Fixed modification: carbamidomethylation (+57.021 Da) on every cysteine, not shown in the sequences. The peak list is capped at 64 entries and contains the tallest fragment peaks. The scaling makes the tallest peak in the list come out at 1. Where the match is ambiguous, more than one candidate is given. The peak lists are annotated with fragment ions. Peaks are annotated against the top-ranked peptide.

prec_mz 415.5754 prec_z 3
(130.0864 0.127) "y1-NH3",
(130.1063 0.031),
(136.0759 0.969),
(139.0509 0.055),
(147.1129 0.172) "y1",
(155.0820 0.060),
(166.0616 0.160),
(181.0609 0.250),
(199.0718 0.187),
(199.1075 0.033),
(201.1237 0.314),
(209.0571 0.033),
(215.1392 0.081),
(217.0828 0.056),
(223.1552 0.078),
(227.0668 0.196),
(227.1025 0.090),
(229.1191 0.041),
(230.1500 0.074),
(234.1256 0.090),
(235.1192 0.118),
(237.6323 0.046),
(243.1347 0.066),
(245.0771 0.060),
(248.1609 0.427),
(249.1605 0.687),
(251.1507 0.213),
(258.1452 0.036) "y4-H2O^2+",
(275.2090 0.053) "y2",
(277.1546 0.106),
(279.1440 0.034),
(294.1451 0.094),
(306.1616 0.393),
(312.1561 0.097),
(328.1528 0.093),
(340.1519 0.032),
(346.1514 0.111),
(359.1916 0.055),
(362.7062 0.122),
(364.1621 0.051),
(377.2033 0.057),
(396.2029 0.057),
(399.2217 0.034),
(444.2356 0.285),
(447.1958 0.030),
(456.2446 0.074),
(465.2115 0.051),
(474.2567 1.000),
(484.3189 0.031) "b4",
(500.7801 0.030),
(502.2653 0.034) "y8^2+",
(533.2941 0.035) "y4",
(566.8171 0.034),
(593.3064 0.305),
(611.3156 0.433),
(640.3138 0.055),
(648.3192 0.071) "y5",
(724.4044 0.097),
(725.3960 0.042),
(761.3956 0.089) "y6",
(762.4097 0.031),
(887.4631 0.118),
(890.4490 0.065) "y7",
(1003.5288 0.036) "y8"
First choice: LKLEIDEEKK
ID confidence: good, 90%
Mods: none
Elemental formula: C55H97N13O19
Theoretical neutral mass: 1243.7024 Da
Mass error: +1.6 ppm
Matched intensity: 8%
Cleavages seen: 7 of 9
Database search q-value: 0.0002
Measured neutral mass: 1243.704 Da
Stretches of unproven order: L1-K2
Probably co-isolated: EDIYIHPETK, charge 3, m/z 415.54; its peaks: 245.0771 [b2] | 248.1609 [y2] | 377.2033 [y3] | 474.2567 [y4] | 611.3156 [y5] | 724.4044 [y6] | 887.4631 [y7]

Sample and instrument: Biotin labelling (50 µM); streptavidin bead enrichment; SP3 tryptic digestion; nanoLC on HSS-T3 C18 with a 40-min gradient; Orbitrap Exploris 480 positive-mode DDA Top10; label-free quantification in MaxQuant; three technical replicates. The proteins had been digested by trypsin. Frag. method: HCD.